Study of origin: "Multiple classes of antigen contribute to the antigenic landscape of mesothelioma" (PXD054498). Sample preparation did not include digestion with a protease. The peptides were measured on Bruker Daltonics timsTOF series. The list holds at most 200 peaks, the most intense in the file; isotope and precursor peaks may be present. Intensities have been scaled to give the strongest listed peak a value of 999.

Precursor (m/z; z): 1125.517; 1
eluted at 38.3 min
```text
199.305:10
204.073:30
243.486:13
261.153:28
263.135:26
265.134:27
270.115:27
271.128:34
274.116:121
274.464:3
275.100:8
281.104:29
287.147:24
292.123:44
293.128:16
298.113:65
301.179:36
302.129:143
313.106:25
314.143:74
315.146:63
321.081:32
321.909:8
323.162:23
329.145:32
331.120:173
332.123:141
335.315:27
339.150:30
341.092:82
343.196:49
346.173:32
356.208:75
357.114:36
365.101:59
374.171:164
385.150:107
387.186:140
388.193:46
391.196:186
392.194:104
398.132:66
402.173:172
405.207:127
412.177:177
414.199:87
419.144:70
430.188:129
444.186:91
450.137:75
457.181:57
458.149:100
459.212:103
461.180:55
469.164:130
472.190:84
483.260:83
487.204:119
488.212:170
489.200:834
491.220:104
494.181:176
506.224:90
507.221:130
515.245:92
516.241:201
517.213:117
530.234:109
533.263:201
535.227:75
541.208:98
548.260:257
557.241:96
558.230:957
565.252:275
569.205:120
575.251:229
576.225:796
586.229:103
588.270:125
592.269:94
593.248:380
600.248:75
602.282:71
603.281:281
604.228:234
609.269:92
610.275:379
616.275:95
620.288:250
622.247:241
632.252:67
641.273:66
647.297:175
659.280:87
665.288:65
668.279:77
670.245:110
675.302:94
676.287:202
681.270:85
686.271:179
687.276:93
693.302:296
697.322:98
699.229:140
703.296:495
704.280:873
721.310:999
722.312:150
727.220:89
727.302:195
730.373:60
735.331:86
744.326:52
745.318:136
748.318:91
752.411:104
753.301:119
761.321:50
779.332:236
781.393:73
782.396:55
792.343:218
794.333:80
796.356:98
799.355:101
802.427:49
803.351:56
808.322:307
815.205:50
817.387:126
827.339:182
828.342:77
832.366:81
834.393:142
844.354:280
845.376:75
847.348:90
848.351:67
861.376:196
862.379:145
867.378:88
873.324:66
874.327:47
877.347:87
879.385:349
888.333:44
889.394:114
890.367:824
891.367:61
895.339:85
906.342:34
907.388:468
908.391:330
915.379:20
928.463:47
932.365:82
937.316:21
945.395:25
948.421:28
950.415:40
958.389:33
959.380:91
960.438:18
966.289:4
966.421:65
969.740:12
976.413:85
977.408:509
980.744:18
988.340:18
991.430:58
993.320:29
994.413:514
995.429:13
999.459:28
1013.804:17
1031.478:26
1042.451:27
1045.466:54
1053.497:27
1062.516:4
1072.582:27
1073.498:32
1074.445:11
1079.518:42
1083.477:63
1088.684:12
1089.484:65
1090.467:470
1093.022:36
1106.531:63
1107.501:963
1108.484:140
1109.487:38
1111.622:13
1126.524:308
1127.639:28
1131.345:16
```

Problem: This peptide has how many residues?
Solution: The peptide has 9 residues.

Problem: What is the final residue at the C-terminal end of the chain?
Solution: Leucine or isoleucine [L/I].

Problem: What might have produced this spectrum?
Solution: QYVDSQWSL [confident]

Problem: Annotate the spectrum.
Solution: y3+ +WSL = 405.207, y4+ +Q = 533.263, y5+ +S = 620.288, y6+ +D = 735.331, y7+ +V = 834.393, b2+ +QY = 292.123, b3+ +V = 391.196, b4+ +D = 506.224, b5+ +S = 593.248, b6+ +Q = 721.310, b7+ +W = 907.388, b8+ +S = 994.413, y4-H2O+ = 515.245, y4-NH3+ = 516.241, y5-H2O+ = 602.282, y5-NH3+ = 603.281, y7-NH3+ = 817.387, b4-H2O+ = 488.212, b4-NH3+ = 489.200, b5-H2O+ = 575.251, b5-NH3+ = 576.225, b6-H2O+ = 703.296, b6-NH3+ = 704.280, b7-H2O+ = 889.394, b7-NH3+ = 890.367, b8-H2O+ = 976.413, b8-NH3+ = 977.408, a5+ = 565.252, a7+ = 879.385, a8+ = 966.421, parent-H2O+ = 1107.501, parent-NH3+ = 1108.484, internal-YV = 263.135, internal-WS = 274.116, internal-QW-CO = 287.147, internal-VDS = 302.129, internal-QW = 315.146, internal-DSQ = 331.120, internal-SQW = 402.173, internal-VDSQ = 430.188, b2+ isotope = 293.128, b3+ isotope = 392.194, b6+ isotope = 722.312, b7-NH3+ isotope = 891.367, b7+ isotope = 908.391, b8+ isotope = 995.429, parent-NH3+ isotope = 1109.487

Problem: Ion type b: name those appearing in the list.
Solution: b2, b3, b4, b5, b6, b7 and b8.